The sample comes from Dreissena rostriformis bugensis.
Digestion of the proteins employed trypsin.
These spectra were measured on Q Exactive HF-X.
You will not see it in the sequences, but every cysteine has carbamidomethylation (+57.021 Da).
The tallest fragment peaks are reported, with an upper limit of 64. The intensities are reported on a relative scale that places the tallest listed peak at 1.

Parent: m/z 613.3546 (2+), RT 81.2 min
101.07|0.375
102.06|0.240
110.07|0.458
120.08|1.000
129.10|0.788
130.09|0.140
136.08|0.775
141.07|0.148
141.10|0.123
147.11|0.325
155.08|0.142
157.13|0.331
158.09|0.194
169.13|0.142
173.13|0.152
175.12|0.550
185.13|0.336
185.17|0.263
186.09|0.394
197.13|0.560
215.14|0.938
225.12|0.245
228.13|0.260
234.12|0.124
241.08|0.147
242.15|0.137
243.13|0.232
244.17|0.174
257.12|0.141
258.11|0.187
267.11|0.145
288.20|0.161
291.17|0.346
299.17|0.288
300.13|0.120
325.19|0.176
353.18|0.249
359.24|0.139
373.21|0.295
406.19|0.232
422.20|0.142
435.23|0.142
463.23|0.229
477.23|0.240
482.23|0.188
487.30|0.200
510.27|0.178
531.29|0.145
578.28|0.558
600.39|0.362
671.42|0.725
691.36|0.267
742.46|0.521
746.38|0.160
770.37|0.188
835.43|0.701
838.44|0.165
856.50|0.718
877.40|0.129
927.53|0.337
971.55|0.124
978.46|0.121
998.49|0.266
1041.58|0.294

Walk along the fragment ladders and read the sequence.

Precursor m/z = 613.3546, charge = 2+, neutral mass = 1224.695 Da.

y fragments, read from the C-terminus, starting with one water and one proton (19.018):
y1 175.12: +156.10 = R
y2 288.20: +113.08 = L/I
y3 359.24: +71.04 = A
y4 487.30: +128.06 = Q
y5 600.39: +113.09 = L/I
y6 671.42: +71.03 = A
y7 742.46: +71.04 = A
y8 856.50: +114.04 = N
y9 927.53: +71.03 = A
y10 1041.58: +114.05 = N
Last y -> MH+ (whole peptide): 184.12 = a gap that fits A + L/I (order open)

In the b series, reading runs from the N-terminus and begins at a proton (1.007):
b2 185.13: +184.12 = a gap that fits A + L/I (order open)
b3 299.17: +114.04 = N

The steps fix <gap 184.12>NANAALQALR, where a mass stands for residues that they leave open. Mass does not tell L from I, so L stands for either.

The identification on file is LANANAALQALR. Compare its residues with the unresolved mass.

- LA: calculated 184.121, observed 184.12
Peptide mass: 1224.694 Da (calculated).

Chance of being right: 0.99
Fragment matches: 101.07 -> Imm-Q; 157.13 -> a2; 158.09 -> y1-NH3; 175.12 -> y1; 185.13 -> b2; 257.12 -> internal-ANA; 288.20 -> y2; 299.17 -> b3; 300.13 -> internal-NAN; 353.18 -> b4-NH3; 359.24 -> y3; 487.30 -> y4; 600.39 -> y5; 671.42 -> y6; 742.46 -> y7; 856.50 -> y8; 927.53 -> y9; 1041.58 -> y10